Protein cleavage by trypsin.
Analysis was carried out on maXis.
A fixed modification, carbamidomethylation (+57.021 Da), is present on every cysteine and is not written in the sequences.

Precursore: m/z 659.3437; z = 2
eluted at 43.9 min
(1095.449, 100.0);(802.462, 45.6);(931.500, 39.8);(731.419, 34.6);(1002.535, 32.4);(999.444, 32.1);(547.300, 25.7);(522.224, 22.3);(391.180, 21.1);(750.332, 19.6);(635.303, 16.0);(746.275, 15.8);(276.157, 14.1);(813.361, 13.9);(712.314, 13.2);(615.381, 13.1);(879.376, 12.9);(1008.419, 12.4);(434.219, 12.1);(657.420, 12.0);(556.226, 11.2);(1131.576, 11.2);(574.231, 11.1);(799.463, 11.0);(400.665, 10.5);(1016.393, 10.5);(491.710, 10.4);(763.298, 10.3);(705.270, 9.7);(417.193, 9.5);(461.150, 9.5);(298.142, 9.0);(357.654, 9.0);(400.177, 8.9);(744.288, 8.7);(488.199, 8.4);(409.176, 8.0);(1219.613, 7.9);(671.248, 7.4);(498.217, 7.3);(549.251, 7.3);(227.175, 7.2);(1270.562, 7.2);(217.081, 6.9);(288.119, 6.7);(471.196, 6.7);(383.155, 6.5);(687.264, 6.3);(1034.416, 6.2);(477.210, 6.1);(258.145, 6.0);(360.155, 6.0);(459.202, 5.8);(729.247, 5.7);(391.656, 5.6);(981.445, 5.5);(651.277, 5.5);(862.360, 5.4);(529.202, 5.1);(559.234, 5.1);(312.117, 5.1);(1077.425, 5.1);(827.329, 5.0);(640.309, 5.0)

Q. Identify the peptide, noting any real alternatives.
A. {"VSEAEAALLQMR": 0.99}

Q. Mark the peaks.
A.
434.219,y3
547.300,y4
731.419,y6
802.462,y7
931.500,y8
1002.535,y9
1131.576,y10
417.193,y3-NH3
298.142,b3-H2O
498.217,b5-H2O
288.119,internal-SEA

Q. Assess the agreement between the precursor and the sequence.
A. Error in ppm: -2.3 (calculated m/z 659.3452).

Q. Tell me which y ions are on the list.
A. y3, y4, y6, y7, y8, y9 and y10.